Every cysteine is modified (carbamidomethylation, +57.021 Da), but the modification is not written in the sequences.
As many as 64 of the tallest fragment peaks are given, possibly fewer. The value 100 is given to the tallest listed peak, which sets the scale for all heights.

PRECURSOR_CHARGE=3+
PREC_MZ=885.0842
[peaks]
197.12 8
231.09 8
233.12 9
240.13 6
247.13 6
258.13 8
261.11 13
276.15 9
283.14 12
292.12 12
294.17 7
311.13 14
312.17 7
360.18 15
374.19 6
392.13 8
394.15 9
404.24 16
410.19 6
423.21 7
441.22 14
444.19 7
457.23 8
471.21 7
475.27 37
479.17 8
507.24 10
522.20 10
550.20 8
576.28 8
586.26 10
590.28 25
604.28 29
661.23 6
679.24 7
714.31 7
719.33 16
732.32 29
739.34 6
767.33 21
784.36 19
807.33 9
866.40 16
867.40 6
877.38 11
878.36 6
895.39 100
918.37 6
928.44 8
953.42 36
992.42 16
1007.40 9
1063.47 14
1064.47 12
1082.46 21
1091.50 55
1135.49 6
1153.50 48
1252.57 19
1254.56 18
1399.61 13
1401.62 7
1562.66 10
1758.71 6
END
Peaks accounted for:
- y2, 276.15
- y3, 404.24
- y5, 590.28
- y6, 719.33
- y6++, 360.18
- y7, 866.40
- y8, 953.42
- y9, 1082.46
- y10, 1153.50
- y11, 1252.57
- y12, 1399.61
- y13, 1562.66
- y15, 1758.71
- b2, 261.11
- b3, 374.19
- b5, 604.28
- b6, 767.33
- b7, 895.39
- b8, 992.42
- b9, 1091.50
- b10, 1254.56
- b11, 1401.62
- y2-H2O, 258.13
- y10-H2O, 1135.49
- b5-H2O, 586.26
- b7-H2O, 877.38
- a2, 233.12
- a5, 576.28
- a6, 739.34
- a9, 1063.47
- y4 or b4, 475.27
Candidates, best first:
* YPITEYQPVYFVAESFEDAKEK (very strong, 98%)
Elemental formula: C125H177N25O39; Monoisotopic mass: 2652.2636 Da; Share of listed intensity explained: 67%; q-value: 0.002; Residues whose order the peaks leave open: Y1-P2, T4-E5, D18-A19, E21-K22

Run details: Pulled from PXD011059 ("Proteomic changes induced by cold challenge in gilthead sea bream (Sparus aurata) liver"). The sample was taken from Sparus aurata. Experimental condition: material: liver (pool of three fish); time: t0 (start, 18 °C); medium: experimental feed formulation; setting: recirculating aquaculture system tanks; extract: urea/thiourea/CHAPS protein extract, filter-aided tryptic digest. Protease: trypsin. The mass spectrometer used for acquisition was Q-Tof Ultima. Fragment tolerance: 0.5 m/z.